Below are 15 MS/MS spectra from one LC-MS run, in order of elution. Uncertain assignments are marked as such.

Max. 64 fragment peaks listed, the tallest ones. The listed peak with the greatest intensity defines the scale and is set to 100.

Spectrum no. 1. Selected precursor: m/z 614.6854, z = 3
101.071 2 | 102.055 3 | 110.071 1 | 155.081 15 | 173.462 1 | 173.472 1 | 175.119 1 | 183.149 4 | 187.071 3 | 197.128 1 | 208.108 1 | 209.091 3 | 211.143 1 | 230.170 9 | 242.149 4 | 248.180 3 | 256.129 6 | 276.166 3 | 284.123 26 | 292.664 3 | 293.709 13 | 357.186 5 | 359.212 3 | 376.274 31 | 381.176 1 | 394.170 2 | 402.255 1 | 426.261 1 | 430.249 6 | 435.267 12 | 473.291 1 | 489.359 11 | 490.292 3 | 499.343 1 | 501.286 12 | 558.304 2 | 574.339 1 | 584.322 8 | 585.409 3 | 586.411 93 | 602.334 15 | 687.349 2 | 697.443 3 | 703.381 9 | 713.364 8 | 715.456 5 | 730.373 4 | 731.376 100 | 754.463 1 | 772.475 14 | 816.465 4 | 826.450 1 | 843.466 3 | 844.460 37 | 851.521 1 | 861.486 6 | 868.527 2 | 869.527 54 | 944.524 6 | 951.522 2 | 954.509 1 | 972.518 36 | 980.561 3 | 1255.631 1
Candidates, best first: {"[TMT6plex]-EAATEIQPGEPIK[TMT6plex] as its M+1 isotope": "firm"}
Calculated monoisotopic mass: 1840.0348 Da
Intensity explained: 91%
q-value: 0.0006
Peak identities:
b5: 731.376
y3: 586.411
y6: 869.527
b6: 844.460
b7: 972.518
y1: 376.274
internal PGE: 284.123
b4: 602.334
internal PG: 155.081
y5: 772.475
y3(2+): 293.709
y6(2+): 435.267
b3: 501.286
y2: 489.359
a5: 703.381
intact tag: 230.170
b4-18: 584.322
b5-18: 713.364
a7: 944.524
b2: 430.249
y4: 715.456
a6: 816.465
internal PI-28: 183.149
internal IQ: 242.149
b1: 359.212
Imm-E: 102.055
internal GE: 187.071
y7-18(2+): 490.292
y4-18: 697.443
y7-17: 980.561
Imm-Q: 101.071
y6-18: 851.521
internal PGEP: 381.176
b6-18: 826.450
b10: 1255.631
y5-18: 754.463
b7-18: 954.509
y6-18(2+): 426.261
a3: 473.291
a4: 574.339
internal PI: 211.143
a2: 402.255

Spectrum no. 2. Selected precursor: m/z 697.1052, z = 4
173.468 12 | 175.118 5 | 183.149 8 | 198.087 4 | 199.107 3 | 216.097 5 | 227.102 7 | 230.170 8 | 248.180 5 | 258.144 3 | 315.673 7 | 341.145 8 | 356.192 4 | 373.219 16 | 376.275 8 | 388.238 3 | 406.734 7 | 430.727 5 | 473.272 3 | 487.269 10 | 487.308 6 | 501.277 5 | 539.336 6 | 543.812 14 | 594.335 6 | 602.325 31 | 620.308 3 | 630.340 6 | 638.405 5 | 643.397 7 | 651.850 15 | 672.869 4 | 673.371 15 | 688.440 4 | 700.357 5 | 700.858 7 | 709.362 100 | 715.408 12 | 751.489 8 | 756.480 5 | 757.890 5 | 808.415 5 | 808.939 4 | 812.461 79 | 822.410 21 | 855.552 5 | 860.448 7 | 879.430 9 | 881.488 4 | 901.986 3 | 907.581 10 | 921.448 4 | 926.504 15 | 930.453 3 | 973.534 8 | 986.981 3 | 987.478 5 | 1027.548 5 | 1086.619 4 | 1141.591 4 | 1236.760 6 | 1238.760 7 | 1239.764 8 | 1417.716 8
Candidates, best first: {"[TMT6plex]-REDMVILTDDPENTNPITQPTR as its M+1 isotope": "firm"}
Calculated monoisotopic mass: 2783.3963 Da
Intensity explained: 74%
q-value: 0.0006
Peak identities:
b10(2+): 709.362
y7: 812.461
y5: 602.325
b12(2+): 822.410
y3: 373.219
b9(2+): 651.850
y8: 926.504
b7(2+): 543.812
y6: 715.408
b6(2+): 487.269
b13(2+): 879.430
intact tag: 230.170
b6: 973.534
b10: 1417.716
internal PEN: 341.145
y7(2+): 406.734
b5: 860.448
b3(2+): 315.673
internal PE: 227.102
b10-18(2+)+i: 700.858
b8(2+): 594.335
b3: 630.340
b11(2+): 757.890
y4: 501.277
b10-18(2+): 700.357
b15(2+)+i: 987.478
b5(2+): 430.727
y9: 1027.548
y1: 175.118
internal NT: 216.097
y3-17: 356.192
b14-17(2+): 921.448
b7: 1086.619
internal NT-18: 198.087
y10: 1141.591
b15(2+): 986.981
internal PT: 199.107

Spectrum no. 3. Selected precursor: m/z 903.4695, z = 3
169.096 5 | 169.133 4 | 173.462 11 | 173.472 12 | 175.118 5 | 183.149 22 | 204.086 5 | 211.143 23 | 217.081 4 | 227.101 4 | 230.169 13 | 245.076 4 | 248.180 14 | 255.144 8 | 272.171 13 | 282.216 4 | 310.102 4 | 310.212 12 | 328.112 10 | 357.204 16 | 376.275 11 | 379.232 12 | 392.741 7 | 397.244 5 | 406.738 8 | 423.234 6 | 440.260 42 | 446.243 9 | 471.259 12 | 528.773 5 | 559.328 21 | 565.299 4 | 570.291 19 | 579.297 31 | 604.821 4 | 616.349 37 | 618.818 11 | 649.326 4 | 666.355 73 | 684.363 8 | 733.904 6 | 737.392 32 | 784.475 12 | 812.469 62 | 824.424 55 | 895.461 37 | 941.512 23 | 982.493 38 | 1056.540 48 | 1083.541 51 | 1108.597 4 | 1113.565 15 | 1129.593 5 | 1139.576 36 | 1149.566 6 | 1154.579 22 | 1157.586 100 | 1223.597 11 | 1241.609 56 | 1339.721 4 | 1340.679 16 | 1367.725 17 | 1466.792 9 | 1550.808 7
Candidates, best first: {"[TMT6plex]-SELGPVEDTPLVSATSASAPEPAPR as its M+1 isotope": "firm"}
Calculated monoisotopic mass: 2706.3915 Da
Intensity explained: 80%
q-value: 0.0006
Peak identities:
b9: 1157.586
y6: 666.355
b6: 812.469
y13: 1241.609
y8: 824.424
y11: 1083.541
b8: 1056.540
y4: 440.260
y10: 982.493
y9: 895.461
b4: 616.349
b9-18: 1139.576
y7: 737.392
internal PL: 211.143
b7: 941.512
internal PL-28: 183.149
y12: 1154.579
b3: 559.328
b11: 1367.725
y14: 1340.679
intact tag: 230.169
y2: 272.171
a6: 784.475
internal PLV: 310.212
y13-18: 1223.597
b2: 446.243
b12: 1466.792
y2-17: 255.144
y16: 1550.808
y4-17: 423.234
internal AP: 169.096
internal PLVS: 397.244
a9: 1129.593
y1: 175.118
internal ED: 245.076
a11: 1339.721
internal PE: 227.101
internal DT: 217.081
y6-17: 649.326

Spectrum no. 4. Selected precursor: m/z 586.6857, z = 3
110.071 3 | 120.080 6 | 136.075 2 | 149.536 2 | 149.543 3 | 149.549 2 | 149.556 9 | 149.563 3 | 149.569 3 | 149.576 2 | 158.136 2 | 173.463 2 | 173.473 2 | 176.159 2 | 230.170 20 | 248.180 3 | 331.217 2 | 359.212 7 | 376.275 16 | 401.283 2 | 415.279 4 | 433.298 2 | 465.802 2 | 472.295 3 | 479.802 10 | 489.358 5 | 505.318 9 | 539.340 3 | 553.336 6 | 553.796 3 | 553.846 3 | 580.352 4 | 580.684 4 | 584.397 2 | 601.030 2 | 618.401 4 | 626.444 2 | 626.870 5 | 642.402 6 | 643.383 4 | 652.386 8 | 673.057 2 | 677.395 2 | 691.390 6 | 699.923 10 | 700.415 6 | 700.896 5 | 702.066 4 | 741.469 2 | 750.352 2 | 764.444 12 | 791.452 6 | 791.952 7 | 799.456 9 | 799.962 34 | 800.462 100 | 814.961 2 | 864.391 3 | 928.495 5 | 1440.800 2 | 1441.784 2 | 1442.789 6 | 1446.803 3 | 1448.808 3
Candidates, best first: {"[TMT6plex]-ELK[TMT6plex]EFFEK[TMT6plex] as its M+1 isotope": "firm"}
Calculated monoisotopic mass: 1756.0380 Da
Intensity explained: 57%
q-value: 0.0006
Peak identities:
y4+i: 800.462
intact tag: 230.170
y1: 376.275
b4(2+): 479.802
y7(2+): 699.923
y2: 505.318
y4: 799.456
y3: 652.386
b1: 359.212
b5(2+): 553.336
Imm-F: 120.080
b7(2+): 691.390
b6(2+): 626.870
y5: 928.495
parent-18(3+)+i: 580.684
y6(2+): 643.383
parent-18(3+): 580.352
b3(2+): 415.279
b2: 472.295
a1: 331.217

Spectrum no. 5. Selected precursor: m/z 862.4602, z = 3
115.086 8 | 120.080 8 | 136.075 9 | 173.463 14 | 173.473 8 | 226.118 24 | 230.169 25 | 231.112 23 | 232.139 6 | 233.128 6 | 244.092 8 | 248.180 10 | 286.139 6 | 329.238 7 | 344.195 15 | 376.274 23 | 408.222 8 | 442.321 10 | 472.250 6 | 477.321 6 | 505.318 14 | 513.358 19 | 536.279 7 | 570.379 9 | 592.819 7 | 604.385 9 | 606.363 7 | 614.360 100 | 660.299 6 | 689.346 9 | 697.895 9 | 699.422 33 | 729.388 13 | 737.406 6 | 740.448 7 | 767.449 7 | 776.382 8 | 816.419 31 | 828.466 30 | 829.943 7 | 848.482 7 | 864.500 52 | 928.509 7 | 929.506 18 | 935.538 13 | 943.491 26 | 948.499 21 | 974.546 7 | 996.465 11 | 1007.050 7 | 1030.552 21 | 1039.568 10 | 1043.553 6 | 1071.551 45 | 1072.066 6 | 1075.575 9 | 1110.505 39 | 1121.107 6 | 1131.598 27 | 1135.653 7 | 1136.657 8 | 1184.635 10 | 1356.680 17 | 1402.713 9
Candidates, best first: {"[TMT6plex]-AC[Carbamidomethyl]VESYGNPQISLAPYVEK[TMT6plex] as its M+2 isotope": "firm"}
Calculated monoisotopic mass: 2582.3456 Da
Intensity explained: 25%
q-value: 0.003
Peak identities:
y5: 864.500
b8: 1110.505
intact tag: 230.169
y1: 376.274
y2: 505.318
y6: 935.538
b7: 996.465
Imm-Y: 136.075
b4: 689.346
y3: 604.385
y8+i: 1136.657
b5: 776.382
y8: 1135.653
y4: 767.449

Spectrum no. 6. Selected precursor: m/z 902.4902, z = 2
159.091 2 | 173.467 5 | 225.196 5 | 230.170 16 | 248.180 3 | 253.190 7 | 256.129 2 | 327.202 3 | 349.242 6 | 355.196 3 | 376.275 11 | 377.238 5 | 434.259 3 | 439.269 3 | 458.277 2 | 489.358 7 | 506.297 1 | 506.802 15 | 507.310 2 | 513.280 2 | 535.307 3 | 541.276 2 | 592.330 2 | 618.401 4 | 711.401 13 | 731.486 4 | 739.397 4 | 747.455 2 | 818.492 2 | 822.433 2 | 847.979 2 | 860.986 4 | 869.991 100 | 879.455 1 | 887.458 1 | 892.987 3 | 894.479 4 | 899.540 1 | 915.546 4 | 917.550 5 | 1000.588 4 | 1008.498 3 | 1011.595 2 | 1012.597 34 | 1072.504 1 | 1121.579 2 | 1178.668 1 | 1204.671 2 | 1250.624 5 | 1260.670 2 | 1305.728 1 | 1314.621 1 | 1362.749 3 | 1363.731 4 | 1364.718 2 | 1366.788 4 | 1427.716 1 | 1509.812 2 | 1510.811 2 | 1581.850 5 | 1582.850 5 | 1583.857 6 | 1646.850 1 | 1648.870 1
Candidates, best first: {"[TMT6plex]-FGTGFM[Oxidation]GELELK[TMT6plex] as its M+1 isotope": "firm"}
Calculated monoisotopic mass: 1801.9690 Da
Intensity explained: 60%
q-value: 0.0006
Peak identities:
parent-64(2+): 869.991
intact tag: 230.170
a5: 711.401
y1: 376.275
y2: 489.358
a1: 349.242
y6: 917.550
b1: 377.238
b10-64: 1250.624
y4: 731.486
y3: 618.401
b5: 739.397
y7-64: 1000.588
y11-64: 1362.749
b8-64: 1008.498
parent-18(2+): 892.987
b3: 535.307
b2: 434.259
b9-64: 1121.579
y9-64: 1204.671
b4: 592.330
b6-64: 822.433
a3: 507.310
y10-64: 1305.728
b10: 1314.621
b8: 1072.504
b11: 1427.716
y6-18: 899.540
b7-64: 879.455

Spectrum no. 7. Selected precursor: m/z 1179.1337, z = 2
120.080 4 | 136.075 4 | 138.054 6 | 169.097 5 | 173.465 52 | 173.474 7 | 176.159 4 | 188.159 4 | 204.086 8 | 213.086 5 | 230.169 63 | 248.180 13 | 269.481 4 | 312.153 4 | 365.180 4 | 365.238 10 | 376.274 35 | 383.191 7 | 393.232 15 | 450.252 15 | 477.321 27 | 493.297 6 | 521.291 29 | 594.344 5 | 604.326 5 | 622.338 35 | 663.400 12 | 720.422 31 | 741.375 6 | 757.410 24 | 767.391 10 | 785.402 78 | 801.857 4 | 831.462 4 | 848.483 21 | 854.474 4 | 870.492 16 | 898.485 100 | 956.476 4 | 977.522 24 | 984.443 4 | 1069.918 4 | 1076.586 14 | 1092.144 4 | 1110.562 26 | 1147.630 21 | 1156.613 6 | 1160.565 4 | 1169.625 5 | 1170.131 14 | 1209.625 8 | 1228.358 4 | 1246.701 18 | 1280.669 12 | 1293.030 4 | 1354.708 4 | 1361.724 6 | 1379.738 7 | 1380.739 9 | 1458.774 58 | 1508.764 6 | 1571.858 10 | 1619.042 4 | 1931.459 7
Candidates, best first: {"[TMT6plex]-YGATYLPDVAVEQGWTK[TMT6plex] as its M+1 isotope": "firm"}
Calculated monoisotopic mass: 2355.2516 Da
Intensity explained: 81%
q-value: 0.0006
Peak identities:
b6: 898.485
b5: 785.402
intact tag: 230.169
y11: 1458.774
y1: 376.274
b4: 622.338
y4: 720.422
b3: 521.291
y2: 477.321
b8: 1110.562
y6: 977.522
a5: 757.410
y8: 1147.630
y5: 848.483
y9: 1246.701
a6: 870.492
b2: 450.252
b1: 393.232
parent-18(2+)+i: 1170.131
y7: 1076.586
y3: 663.400
b10: 1280.669
a1: 365.238
b5-18: 767.391
y12: 1571.858
b11+i: 1380.739
b9: 1209.625
b11: 1379.738
internal PDVA: 383.191
a3: 493.297
y10: 1361.724
a4: 594.344
b4-18: 604.326
internal PD: 213.086
parent-18(2+): 1169.625
Imm-Y: 136.075
internal PDV: 312.153

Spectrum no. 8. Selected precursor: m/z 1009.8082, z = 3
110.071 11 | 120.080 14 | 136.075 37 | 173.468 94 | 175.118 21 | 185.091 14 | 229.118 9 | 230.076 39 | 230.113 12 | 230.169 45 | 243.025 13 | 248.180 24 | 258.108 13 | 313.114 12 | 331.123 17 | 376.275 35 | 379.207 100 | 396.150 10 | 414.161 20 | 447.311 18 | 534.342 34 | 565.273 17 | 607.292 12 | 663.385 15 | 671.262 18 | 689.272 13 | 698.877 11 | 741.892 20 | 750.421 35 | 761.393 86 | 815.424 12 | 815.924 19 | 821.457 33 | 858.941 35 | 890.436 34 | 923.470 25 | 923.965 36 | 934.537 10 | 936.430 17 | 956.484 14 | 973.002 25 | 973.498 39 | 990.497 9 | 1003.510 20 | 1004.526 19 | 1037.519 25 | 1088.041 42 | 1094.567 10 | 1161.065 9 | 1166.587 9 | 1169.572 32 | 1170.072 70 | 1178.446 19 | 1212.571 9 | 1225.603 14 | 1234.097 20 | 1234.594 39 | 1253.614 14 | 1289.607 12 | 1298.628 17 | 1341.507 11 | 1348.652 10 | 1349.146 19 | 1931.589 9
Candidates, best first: {"[TMT6plex]-NDTTQEYTEVESFSYLEPVADGFR as its M+1 isotope": "good"}
Calculated monoisotopic mass: 3025.4032 Da
Intensity explained: 26%
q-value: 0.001
Peak identities:
y3: 379.207
y7: 761.393
intact tag: 230.169
Imm-Y: 136.075
y8: 890.436
y1: 175.118
y9: 1003.510
y5: 565.273
Imm-F: 120.080
y11: 1253.614
y10: 1166.587

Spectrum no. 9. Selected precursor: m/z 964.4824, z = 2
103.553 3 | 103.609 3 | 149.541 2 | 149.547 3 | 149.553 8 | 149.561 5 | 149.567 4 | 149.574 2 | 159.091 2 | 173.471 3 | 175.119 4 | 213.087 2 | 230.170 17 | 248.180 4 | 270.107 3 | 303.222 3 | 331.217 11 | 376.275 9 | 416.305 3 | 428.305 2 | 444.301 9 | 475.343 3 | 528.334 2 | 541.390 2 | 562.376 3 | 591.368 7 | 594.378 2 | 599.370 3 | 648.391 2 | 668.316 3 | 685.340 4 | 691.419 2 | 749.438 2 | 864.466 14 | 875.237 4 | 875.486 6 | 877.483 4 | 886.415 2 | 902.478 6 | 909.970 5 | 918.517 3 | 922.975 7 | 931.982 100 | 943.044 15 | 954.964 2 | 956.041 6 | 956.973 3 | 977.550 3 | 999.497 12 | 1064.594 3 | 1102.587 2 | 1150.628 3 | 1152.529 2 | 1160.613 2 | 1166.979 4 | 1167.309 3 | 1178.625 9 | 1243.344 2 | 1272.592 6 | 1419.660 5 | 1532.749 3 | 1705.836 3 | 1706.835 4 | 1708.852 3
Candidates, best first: {"[TMT6plex]-TLFGTDLSNPWGSM[Oxidation]R as its M+1 isotope": "good"}
Calculated monoisotopic mass: 1925.9508 Da
Intensity explained: 58%
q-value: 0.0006
Peak identities:
parent-64(2+): 931.982
intact tag: 230.170
b6: 864.466
y9-64: 999.497
b1: 331.217
b2: 444.301
b9: 1178.625
b3: 591.368
y12-64: 1272.592
y13-64: 1419.660
y6-64: 685.340
y1: 175.119
a2: 416.305
a9: 1150.628
a1: 303.222
y14-64: 1532.749
b7: 977.550
y8-64: 886.415
b4: 648.391
Imm-W: 159.091
b9-18: 1160.613
b5: 749.438

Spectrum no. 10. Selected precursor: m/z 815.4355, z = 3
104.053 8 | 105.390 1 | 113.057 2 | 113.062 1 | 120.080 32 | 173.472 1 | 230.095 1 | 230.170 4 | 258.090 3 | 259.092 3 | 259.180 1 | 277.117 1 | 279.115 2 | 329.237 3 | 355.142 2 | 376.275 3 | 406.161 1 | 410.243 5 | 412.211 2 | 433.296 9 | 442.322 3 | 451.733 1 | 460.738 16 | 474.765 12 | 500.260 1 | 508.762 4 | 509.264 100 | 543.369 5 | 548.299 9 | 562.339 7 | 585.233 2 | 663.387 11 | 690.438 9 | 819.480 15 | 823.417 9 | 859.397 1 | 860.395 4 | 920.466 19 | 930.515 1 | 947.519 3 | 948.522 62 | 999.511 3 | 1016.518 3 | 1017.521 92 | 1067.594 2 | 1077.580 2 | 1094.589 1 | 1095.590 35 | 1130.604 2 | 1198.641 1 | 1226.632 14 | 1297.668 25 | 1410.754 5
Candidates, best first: {"[TMT6plex]-VLTFEEFM[Oxidation]AIPPC[Carbamidomethyl]TEGK[TMT6plex] as its M+1 isotope": "good"}
Calculated monoisotopic mass: 2442.2581 Da
Intensity explained: 83%
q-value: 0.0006
Peak identities:
y7(2+): 509.264
y7: 1017.521
b6: 948.522
b7: 1095.590
Imm-F: 120.080
y6: 920.466
y6(2+): 460.738
b5: 819.480
y4: 663.387
b4: 690.438
y2: 433.296
y5: 823.417
Imm-M: 104.053
y3: 562.339
b3: 543.369
intact tag: 230.170
b2: 442.322
y1: 376.275
internal EE: 259.092
y7-18: 999.511
internal PC[Carbamidomethyl]: 258.090
b1: 329.237
a7: 1067.594
b7-18: 1077.580
y8: 1130.604
internal PPC[Carbamidomethyl]TE: 585.233
internal PPC[Carbamidomethyl]: 355.142
y5(2+): 412.211
y7-18(2+): 500.260
internal FE: 277.117
internal PC[Carbamidomethyl]-28: 230.095
internal FEE: 406.161
y6-18(2+): 451.733
b6-18: 930.515

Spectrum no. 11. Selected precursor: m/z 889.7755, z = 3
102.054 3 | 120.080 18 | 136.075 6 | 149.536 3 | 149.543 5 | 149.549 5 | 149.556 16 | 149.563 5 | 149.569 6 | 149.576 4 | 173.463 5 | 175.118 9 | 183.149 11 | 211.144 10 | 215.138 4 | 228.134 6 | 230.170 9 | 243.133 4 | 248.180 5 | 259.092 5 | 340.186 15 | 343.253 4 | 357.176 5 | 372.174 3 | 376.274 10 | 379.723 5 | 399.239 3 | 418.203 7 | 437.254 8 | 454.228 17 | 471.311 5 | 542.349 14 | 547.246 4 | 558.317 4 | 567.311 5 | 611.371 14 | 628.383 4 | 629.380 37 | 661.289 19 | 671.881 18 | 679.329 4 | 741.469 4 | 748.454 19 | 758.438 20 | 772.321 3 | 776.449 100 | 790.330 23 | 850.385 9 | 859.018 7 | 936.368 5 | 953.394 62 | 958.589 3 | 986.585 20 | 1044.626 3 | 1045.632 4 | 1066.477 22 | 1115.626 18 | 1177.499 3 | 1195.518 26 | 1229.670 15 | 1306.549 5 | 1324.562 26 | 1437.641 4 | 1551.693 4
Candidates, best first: {"[TMT6plex]-LGAASFPLENLEEIYENENER as its M+1 isotope": "firm"}
Calculated monoisotopic mass: 2665.3074 Da
Intensity explained: 81%
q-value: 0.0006
Peak identities:
b6: 776.449
y7: 953.394
b5: 629.380
y9: 1195.518
y10: 1324.562
y6: 790.330
y8: 1066.477
b6-18: 758.438
b8: 986.585
y5: 661.289
a6: 748.454
b9: 1115.626
Imm-F: 120.080
internal PLEN: 454.228
internal PLE: 340.186
b10: 1229.670
b4: 542.349
b5-18: 611.371
internal PL-28: 183.149
internal PL: 211.144
intact tag: 230.170
y1: 175.118
y3: 418.203
Imm-Y: 136.075
internal NL: 228.134
internal LEN: 357.176
y10-18: 1306.549
internal PLENL: 567.311
b3: 471.311
internal EE: 259.092
y7-17: 936.368
y12: 1551.693
internal LE: 243.133
y11: 1437.641
y4: 547.246
internal LE-28: 215.138
b1: 343.253
y9-18: 1177.499
a8: 958.589
Imm-E: 102.054
internal LEE: 372.174
y6-18: 772.321

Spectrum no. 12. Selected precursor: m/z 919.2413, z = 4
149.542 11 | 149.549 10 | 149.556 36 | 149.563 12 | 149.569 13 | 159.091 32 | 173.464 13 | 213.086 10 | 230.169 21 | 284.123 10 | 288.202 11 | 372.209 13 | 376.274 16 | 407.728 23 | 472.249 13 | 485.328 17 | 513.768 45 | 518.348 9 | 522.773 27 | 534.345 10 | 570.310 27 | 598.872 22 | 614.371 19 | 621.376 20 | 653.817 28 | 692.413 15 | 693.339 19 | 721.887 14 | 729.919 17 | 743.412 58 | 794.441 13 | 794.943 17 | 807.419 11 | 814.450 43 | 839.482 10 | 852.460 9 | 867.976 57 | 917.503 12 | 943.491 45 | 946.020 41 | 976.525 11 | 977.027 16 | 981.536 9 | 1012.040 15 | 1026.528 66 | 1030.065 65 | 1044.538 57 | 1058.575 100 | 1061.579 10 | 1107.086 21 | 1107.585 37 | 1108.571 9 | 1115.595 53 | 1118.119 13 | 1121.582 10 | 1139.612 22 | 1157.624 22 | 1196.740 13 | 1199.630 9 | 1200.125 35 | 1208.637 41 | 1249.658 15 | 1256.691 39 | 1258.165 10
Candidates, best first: {"[TMT6plex]-AAIEEAETIVWNGPAGVFEFDK[TMT6plex]FASGTK[TMT6plex] as its M+2 isotope": "firm"}
Calculated monoisotopic mass: 3670.9491 Da
Intensity explained: 71%
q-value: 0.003
Peak identities:
y16(2+): 1058.575
b8-18: 1026.528
y15(2+): 1030.065
b5: 743.412
y11(2+): 867.976
b8: 1044.538
y17(2+): 1115.595
b7: 943.491
b6: 814.450
y13(2+): 946.020
y18(2+): 1208.637
b10: 1256.691
y17-17(2+)+i: 1107.585
y18-17(2+): 1200.125
Imm-W: 159.091
y7(2+): 598.872
b9: 1157.624
b9-18: 1139.612
y17-17(2+): 1107.086
intact tag: 230.169
y4: 621.376
b4: 614.371
y10(2+)+i: 794.943
b3: 485.328
y9(2+): 729.919
y1: 376.274
y5: 692.413
y19-17(2+): 1249.658
y7: 1196.740
y10(2+): 794.441
y12(2+): 917.503
y6: 839.482
y19(2+): 1258.165
y3: 534.345
y18-18(2+): 1199.630
y14(2+): 981.536

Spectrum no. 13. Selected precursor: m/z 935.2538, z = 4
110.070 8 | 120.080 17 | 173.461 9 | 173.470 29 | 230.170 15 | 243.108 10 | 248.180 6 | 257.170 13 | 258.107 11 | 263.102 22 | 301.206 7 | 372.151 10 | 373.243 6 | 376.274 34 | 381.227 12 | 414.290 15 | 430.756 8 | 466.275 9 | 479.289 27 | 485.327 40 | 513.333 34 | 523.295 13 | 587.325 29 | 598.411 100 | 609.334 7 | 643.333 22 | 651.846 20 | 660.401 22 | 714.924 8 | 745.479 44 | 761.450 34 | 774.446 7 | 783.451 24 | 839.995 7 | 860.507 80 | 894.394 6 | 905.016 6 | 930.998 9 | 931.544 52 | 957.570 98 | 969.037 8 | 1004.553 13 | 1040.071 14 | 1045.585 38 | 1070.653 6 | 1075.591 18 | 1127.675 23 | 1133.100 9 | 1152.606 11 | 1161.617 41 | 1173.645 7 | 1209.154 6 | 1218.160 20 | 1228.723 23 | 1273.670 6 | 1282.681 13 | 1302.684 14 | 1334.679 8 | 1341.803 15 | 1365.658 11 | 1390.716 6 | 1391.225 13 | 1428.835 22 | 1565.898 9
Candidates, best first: {"[TMT6plex]-AIAIFDANQELGDAAAEELHSLTGLPVTFHK[TMT6plex] as its M+1 isotope": "firm"}
Calculated monoisotopic mass: 3735.9878 Da
Intensity explained: 85%
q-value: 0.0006
Peak identities:
b4: 598.411
y6: 957.570
b6: 860.507
b7: 931.544
b5: 745.479
y20(2+): 1161.617
b3: 485.327
b8: 1045.585
y1: 376.274
y2: 513.333
y4: 761.450
y6(2+): 479.289
y12(2+): 783.451
y9: 1228.723
y8: 1127.675
y11: 1428.835
y3: 660.401
internal FD: 263.102
y21(2+): 1218.160
y18(2+): 1075.591
Imm-F: 120.080
b2: 414.290
intact tag: 230.170
y10: 1341.803
y17(2+): 1040.071
b10: 1302.684
y2(2+): 257.170
y16(2+): 1004.553
y22(2+): 1282.681
b25(2+)+i: 1391.225
y4(2+): 381.227
internal QE: 258.107
y20-18(2+): 1152.606
internal NQ: 243.108
internal NQE: 372.151
y12: 1565.898
y19(2+): 1133.100
Imm-H: 110.070
y11(2+): 714.924
y15(2+): 969.037
y12-18(2+): 774.446
y13(2+): 839.995
b9: 1173.645
b1: 301.206
b25(2+): 1390.716
y21-18(2+): 1209.154
y22-18(2+): 1273.670
y7: 1070.653

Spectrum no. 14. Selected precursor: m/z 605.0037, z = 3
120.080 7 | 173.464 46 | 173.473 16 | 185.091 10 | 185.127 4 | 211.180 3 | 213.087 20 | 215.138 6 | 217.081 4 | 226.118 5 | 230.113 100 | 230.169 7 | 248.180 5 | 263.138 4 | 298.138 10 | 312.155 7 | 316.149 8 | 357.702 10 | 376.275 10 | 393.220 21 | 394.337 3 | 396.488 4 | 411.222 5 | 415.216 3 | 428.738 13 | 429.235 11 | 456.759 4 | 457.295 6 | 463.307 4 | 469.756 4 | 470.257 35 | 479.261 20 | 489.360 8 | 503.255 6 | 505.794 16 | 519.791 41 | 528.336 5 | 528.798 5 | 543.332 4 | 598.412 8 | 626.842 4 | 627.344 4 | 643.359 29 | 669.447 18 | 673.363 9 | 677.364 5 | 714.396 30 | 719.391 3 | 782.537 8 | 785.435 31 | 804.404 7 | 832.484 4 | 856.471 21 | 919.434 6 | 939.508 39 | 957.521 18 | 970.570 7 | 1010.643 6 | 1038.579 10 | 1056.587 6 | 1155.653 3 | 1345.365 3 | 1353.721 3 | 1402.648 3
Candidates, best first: {"[TMT6plex]-NIADAAATVVDTLVPN": "good"}
Calculated monoisotopic mass: 1811.9832 Da
Intensity explained: 48%
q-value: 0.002
Cleavage: one end was not made by the enzyme
Peak identities:
y2: 230.113
b8-18: 939.508
b6: 785.435
b5: 714.396
b4: 643.359
b7: 856.471
y2-17: 213.087
b8: 957.521
internal VDTL: 429.235
b9-18: 1038.579
internal VDT-18: 298.138
internal VDT: 316.149
intact tag: 230.169
y3-17: 312.155
b9: 1056.587
internal TL: 215.138
b2: 457.295
b3: 528.336
internal DT: 217.081
internal IA: 185.127
b12-18: 1353.721
internal TVVD: 415.216
b10: 1155.653

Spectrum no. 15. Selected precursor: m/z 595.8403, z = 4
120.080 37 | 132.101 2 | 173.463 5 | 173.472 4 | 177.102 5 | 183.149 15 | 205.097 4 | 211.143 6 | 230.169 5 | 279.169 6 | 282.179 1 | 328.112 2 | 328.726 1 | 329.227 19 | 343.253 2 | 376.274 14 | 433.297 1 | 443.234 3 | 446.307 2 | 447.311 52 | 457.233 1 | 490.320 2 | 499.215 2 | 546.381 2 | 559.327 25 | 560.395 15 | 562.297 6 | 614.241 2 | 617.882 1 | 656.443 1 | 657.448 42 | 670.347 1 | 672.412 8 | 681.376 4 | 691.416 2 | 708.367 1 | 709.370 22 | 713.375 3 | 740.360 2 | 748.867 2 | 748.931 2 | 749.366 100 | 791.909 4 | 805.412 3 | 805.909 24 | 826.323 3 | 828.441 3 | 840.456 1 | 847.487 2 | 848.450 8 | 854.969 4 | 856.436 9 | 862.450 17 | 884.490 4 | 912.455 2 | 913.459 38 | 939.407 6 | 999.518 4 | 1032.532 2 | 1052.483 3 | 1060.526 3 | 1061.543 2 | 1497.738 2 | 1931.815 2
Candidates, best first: unidentified

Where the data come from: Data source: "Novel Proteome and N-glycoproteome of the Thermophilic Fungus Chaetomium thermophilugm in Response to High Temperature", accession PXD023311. Species of origin: Thermochaetoides thermophila. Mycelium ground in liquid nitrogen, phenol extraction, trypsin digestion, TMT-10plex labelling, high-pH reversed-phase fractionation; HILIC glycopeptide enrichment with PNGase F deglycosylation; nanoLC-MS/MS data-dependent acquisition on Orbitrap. Conditions of this sample: strain: CGMCC 3.17990; material: mycelium; medium: CCM medium; time: 3 days growth; temperature: 30, 50 and 55 °C mixed in one TMT set; fraction: 6. The proteins had been digested by trypsin. Fragmentation was carried out by HCD, with Q Exactive Plus as the instrument.